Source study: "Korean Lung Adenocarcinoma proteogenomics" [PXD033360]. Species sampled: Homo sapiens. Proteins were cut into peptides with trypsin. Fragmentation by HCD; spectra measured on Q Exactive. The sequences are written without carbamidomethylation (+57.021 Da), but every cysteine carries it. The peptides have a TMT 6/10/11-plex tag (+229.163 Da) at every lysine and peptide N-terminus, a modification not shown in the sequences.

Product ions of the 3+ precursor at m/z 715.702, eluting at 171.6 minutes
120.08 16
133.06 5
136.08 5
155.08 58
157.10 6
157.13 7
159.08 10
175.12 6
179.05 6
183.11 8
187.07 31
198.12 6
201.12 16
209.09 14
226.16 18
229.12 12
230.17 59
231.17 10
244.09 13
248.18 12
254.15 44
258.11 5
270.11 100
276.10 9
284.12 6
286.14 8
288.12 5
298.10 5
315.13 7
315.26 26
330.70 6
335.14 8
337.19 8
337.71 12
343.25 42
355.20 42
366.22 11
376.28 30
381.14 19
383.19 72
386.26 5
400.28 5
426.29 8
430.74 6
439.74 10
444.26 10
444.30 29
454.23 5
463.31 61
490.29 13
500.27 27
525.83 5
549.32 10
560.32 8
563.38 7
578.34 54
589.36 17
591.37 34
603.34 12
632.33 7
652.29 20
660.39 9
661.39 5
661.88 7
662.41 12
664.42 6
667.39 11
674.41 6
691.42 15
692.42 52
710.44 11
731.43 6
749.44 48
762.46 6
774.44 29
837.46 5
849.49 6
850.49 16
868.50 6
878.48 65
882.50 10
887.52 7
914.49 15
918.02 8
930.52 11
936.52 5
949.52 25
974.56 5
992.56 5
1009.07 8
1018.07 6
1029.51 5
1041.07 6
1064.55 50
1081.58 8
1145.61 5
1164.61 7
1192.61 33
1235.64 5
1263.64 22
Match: ITFTGEADQAPGVEPGDIV
Estimated confidence: very strong
Calculated mass: 2144.0840 Da | Matched intensity: 50% | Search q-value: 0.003 | Protein match: DnaJ homolog subfamily A member 2 (DNAJA2, O60884) | Species: Homo sapiens | Neutral mass: 2144.084 Da | Termini: one end was not made by the enzyme | Residues the ladder does not order: P11-E14, P15-D17, I18-V19
Assignments: [(120.08, "immonium F"), (230.17, "whole tag"), (231.17, "y2"), (254.15, "int(PGV)"), (258.11, "int(GEA)"), (270.11, "int(PGD)"), (284.12, "int(EPG)"), (286.14, "int(GVE)"), (288.12, "int(TGE)"), (315.13, "int(ADQ)"), (315.26, "a1"), (343.25, "b1"), (383.19, "int(PGVE)"), (426.29, "b2-H2O"), (444.30, "b2"), (500.27, "y5"), (563.38, "a3"), (591.37, "b3"), (664.42, "a4"), (674.41, "b4-H2O"), (692.42, "b4"), (731.43, "b5-H2O"), (749.44, "b5"), (850.49, "a6"), (878.48, "b6"), (949.52, "b7"), (1064.55, "b8"), (1164.61, "a9"), (1192.61, "b9"), (1235.64, "a10"), (1263.64, "b10")]